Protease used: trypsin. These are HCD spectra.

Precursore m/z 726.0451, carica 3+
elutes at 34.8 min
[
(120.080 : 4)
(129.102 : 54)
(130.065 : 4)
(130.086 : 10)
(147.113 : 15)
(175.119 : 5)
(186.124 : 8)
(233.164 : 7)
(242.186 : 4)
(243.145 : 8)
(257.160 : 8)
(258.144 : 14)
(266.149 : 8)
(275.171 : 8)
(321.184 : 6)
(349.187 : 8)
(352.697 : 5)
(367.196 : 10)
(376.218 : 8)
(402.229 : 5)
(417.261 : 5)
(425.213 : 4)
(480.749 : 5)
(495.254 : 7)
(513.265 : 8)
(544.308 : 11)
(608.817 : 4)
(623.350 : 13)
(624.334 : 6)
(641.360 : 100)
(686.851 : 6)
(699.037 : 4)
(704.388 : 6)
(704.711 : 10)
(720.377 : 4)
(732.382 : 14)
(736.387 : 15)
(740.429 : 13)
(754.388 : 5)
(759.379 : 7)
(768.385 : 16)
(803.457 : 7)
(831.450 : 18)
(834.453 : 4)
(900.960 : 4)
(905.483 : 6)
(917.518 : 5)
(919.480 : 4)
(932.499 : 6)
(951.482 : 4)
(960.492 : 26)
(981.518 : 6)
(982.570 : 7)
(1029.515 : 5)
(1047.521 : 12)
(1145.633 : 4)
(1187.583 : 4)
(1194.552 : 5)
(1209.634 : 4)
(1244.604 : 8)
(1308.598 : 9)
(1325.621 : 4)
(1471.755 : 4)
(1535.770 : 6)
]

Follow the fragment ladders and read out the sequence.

Given a precursor m/z of 726.0451 and a charge of 3+, the neutral mass equals 2175.113 Da.

In the y series, reading runs from the C-terminus and begins at water plus a proton (19.018):
y1 147.113: +128.095 = K
y2 275.171: +128.058 = Q
y3 376.218: +101.047 = T
y5 544.308: +168.090 = possibly A + P
y6 641.360: +97.052 = P
y7 740.429: +99.069 = V
y 982.570: +242.141 = possibly E + L/I, or K + N
Subtract the last y ion from the whole peptide (MH+): 1193.55 = a gap, left open

The b ions, taken from the N-terminus, build up from a proton (1.007):
b 417.261: +416.254 = a gap, left open
b 732.382: +315.121 = possibly E + W
b 831.450: +99.068 = V
b 960.492: +129.042 = E
b 1047.521: +87.029 = S
b 1194.552: +147.031 = M(+15.99)
b 1308.598: +114.046 = perhaps N, or G + G
b 1535.770: +227.172 = possibly K + V

Given the precursor mass, the b ion at 1308.598 and the y ion at 740.429 break bonds that are 128.10 apart: K

What the steps support is [416.254 Da][315.121 Da]VESM(ox)[114.046 Da]KVP[168.090 Da]TQK; they leave the rest open.

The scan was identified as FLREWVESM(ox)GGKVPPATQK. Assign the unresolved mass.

The gap of 416.254 is FLR, calculated 416.254.
The gap of 315.121 is EW, calculated 315.122.
The gap of 114.046 is GG, calculated 114.043.
The gap of 168.090 is PA, calculated 168.090.
Total: 2175.115 Da calculated, 2175.113 Da from the precursor.

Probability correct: 99%
Annotated peaks: imm(F) 120.080, y(1)-H2O 129.102, y(1)-NH3 130.086, y(1) 147.113, internal GK 186.124, a(2) 233.164, internal GGK 243.145, y(2)-H2O 257.160, y(2)-NH3 258.144, internal PPA 266.149, y(2) 275.171, y(6)(2+) 321.184, internal PPAT 367.196, y(3) 376.218, b(3) 417.261, b(7)(2+) 480.749, internal PPATQ 495.254, y(5) 544.308, y(12)(2+) 608.817, y(6)-H2O 623.350, y(6)-NH3 624.334, y(6) 641.360, a(5) 704.388, prec-CH4SO(3+) 704.711, b(5) 732.382, y(7) 740.429, b(13)-H2O(2+) 759.379, b(13)(2+) 768.385, a(6) 803.457, b(6) 831.450, b(16)(2+) 900.960, a(7) 932.499, b(17)(2+) 951.482, b(7) 960.492, y(10) 982.570, b(8)-H2O 1029.515, b(8) 1047.521, b(10)-CH4SO 1187.583, b(9) 1194.552, b(11)-CH4SO 1244.604, b(11) 1308.598, b(13) 1535.770